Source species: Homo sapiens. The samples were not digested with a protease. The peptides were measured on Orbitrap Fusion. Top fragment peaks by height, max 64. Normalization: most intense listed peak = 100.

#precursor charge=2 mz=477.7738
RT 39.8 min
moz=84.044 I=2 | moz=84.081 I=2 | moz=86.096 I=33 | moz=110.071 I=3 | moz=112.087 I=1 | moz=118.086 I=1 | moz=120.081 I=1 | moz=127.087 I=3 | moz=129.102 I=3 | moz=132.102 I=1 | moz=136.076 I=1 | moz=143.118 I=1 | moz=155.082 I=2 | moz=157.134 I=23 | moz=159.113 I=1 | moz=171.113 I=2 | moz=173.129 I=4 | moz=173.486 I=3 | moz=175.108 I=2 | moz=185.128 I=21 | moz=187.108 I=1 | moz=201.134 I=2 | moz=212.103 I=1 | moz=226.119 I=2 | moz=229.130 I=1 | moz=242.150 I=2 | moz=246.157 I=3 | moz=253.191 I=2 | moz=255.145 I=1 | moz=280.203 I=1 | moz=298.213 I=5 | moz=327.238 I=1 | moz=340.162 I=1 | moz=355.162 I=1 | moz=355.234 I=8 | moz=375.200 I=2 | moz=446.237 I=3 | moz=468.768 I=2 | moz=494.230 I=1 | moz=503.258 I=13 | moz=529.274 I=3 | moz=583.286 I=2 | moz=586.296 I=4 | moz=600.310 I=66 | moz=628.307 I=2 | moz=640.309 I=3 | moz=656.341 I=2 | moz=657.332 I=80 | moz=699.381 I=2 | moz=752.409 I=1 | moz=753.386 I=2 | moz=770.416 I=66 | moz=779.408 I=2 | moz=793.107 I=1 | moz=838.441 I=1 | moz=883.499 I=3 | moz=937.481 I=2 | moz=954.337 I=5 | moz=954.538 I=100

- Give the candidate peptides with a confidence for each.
  ALLGPGAERA - 0.99

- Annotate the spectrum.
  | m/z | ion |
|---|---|
| 84.044 | imm. E-H2O |
| 86.096 | imm. L/I |
| 112.087 | imm. R-NH3 |
| 127.087 | GP-CO internal |
| 143.118 | LG-CO internal |
| 155.082 | GP internal |
| 157.134 | a2 |
| 171.113 | LG internal |
| 185.128 | b2 |
| 212.103 | GPG internal |
| 226.119 | PGA internal |
| 229.130 | y2-NH3 |
| 246.157 | y2 |
| 280.203 | b3-H2O |
| 298.213 | b3 |
| 327.238 | a4 |
| 355.162 | PGAE internal |
| 355.234 | b4 |
| 375.200 | y3 |
| 446.237 | y4 |
| 468.768 | precursor-H2O^2+ |
| 503.258 | y5 |
| 583.286 | y6-NH3 |
| 600.310 | y6 |
| 640.309 | y7-NH3 |
| 657.332 | y7 |
| 752.409 | y8-H2O |
| 753.386 | y8-NH3 |
| 770.416 | y8 |
| 883.499 | y9 |
| 954.538 | precursor |

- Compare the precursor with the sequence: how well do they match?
  Computed m/z 477.7720, giving +3.8 ppm error.

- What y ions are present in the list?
  y2, y3, y4, y5, y6, y7, y8 and y9.